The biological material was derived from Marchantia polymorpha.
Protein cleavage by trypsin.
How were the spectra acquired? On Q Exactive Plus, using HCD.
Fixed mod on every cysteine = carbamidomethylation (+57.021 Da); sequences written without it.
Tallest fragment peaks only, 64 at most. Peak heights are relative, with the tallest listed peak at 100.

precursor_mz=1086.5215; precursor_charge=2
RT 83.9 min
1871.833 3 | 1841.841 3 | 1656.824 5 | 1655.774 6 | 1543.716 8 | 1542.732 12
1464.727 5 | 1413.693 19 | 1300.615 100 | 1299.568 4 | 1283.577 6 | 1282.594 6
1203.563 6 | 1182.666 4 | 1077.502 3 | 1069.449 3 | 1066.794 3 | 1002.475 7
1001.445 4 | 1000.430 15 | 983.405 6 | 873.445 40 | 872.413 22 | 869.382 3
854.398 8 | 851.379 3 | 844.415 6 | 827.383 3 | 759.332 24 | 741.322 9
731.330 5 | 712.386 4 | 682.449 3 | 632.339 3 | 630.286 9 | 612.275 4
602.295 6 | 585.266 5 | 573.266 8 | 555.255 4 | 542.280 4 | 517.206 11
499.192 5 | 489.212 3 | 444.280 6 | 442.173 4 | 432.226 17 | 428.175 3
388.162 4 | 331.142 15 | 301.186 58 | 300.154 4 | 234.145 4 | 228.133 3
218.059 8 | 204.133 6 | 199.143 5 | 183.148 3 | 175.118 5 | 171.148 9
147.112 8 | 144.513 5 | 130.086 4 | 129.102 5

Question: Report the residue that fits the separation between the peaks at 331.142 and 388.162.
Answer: Peak-to-peak difference 57.020; matches glycine (G), residue mass 57.021.

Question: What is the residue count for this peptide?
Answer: 21 amino acid residues.

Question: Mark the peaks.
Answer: 147.112 [y1]; 204.133 [y2]; 301.186 [y3]; 432.226 [y4]; 632.339 [y6]; 873.445 [y9]; 1002.475 [y10]; 1203.563 [y12]; 1300.615 [y13]; 1413.693 [y14]; 1542.732 [y15]; 218.059 [b2]; 331.142 [b3]; 388.162 [b4]; 517.206 [b5]; 630.286 [b6]; 759.332 [b7]; 872.413 [b8]; 1299.568 [b12]; 1871.833 [b18]; 129.102 [y1-H2O]; 130.086 [y1-NH3]; 1282.594 [y13-H2O]; 1283.577 [y13-NH3]; 499.192 [b5-H2O]; 612.275 [b6-H2O]; 741.322 [b7-H2O]; 854.398 [b8-H2O]; 489.212 [a5]; 602.295 [a6]; 844.415 [a8]; 1077.502 [prec-H2O 2+]; 228.133 [int(GLG)]; 300.154 [int(LGE)]; 428.175 [int(PSNE)]; 573.266 [int(PGSSIM)]

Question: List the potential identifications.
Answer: CGLGELELPSNEPGSSIMPGK [99%]

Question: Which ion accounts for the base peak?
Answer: m/z 1300.615: y13, the last 13 residues (PSNEPGSSIMPGK), charge 1+.